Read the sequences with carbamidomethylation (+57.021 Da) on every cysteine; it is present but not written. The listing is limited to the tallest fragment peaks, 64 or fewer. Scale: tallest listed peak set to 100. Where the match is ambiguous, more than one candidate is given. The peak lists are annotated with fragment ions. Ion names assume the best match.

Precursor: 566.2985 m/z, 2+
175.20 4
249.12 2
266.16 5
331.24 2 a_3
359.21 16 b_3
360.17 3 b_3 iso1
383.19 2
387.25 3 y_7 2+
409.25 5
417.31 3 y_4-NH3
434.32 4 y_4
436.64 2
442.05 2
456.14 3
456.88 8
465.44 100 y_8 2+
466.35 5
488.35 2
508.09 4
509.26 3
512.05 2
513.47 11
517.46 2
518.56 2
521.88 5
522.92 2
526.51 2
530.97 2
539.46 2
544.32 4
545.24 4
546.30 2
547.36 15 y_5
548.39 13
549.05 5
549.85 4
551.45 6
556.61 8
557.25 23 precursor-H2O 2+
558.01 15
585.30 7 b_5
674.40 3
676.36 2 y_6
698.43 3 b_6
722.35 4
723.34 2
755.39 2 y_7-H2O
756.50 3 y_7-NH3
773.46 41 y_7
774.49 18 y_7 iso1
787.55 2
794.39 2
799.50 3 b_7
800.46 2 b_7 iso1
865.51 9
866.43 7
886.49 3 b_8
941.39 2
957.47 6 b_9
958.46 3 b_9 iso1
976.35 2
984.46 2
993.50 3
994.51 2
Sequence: SDRPELTSAR
Match confidence: 99%
Formula: C45H78N16O18 | Precursor mass error: +12.8 ppm | Bond coverage: 8 of 9 | Observed mass: 1130.582 Da

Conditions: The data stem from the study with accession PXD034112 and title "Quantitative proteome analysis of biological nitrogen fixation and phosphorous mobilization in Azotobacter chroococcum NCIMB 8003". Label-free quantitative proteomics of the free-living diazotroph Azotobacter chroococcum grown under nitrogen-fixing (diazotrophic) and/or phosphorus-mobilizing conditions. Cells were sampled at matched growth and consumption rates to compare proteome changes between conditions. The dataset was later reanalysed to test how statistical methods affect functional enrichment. Sample details: organism: Azotobacter chroococcum; strain: NCIMB 8003; material: cells. The enzyme used for digestion was trypsin. Instrument: Orbitrap Fusion (fragmentation by CID). Fragment m/z values are accurate only to about 0.5.